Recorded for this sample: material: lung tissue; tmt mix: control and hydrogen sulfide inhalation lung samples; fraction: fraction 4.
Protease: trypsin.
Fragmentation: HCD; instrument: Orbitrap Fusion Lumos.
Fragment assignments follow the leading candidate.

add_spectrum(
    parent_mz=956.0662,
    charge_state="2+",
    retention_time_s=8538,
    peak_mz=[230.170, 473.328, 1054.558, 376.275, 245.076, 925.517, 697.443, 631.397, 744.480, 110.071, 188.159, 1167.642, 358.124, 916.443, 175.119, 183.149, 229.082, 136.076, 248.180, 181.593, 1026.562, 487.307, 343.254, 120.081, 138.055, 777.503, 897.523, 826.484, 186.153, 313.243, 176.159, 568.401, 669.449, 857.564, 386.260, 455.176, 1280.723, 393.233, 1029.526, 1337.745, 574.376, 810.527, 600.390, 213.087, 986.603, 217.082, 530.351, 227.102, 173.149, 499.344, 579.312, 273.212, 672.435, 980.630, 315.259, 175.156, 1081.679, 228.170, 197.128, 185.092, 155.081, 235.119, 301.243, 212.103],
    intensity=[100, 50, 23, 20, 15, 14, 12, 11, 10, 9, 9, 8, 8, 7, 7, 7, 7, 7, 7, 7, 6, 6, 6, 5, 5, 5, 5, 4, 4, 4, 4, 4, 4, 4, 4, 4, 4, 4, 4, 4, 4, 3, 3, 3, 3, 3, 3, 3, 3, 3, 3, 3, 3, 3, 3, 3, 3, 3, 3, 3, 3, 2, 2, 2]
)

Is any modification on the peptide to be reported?
Yes, the peptide has acetylation on the N-terminus, a TMT 6/10/11-plex tag on K6 and a TMT 6/10/11-plex tag on K13.

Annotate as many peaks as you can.
y1 +K[TMT6plex] 376.275
y2 +P 473.328
y3 +T 574.376
y4 +G 631.397
y5 +L 744.480
y6 +I 857.564
y7 +E 986.603
y8++ +K[TMT6plex] 672.435
y10++ +PI 777.503
b2 +[Acetyl]-AD 229.082
b3 +E 358.124
b4 +P 455.176
b6 +IK[TMT6plex] 925.517
b7 +E 1054.558
b8 +I 1167.642
b9 +L 1280.723
b10 +G 1337.745
a6 897.523
a7 1026.562
PIK[TMT6plex] internal 568.401
IK[TMT6plex]E internal 600.390
EPIK[TMT6plex] internal 697.443
PIK[TMT6plex]EI internal 810.527
cleaved tag 230.170

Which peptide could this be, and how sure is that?
[Acetyl]-ADEPIK[TMT6plex]EILGTPK[TMT6plex] - confident, 99%

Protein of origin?
Transmembrane protein 100 (TMEM100, A0A8D0VUB3), residues 2 to 14.

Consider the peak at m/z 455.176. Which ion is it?
The ion at m/z 455.176 is b4, corresponding to the first 4 residues (ADEP), charge 1+.

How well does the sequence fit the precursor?
The calculated value is m/z 956.0638, and the resulting error is +2.5 ppm.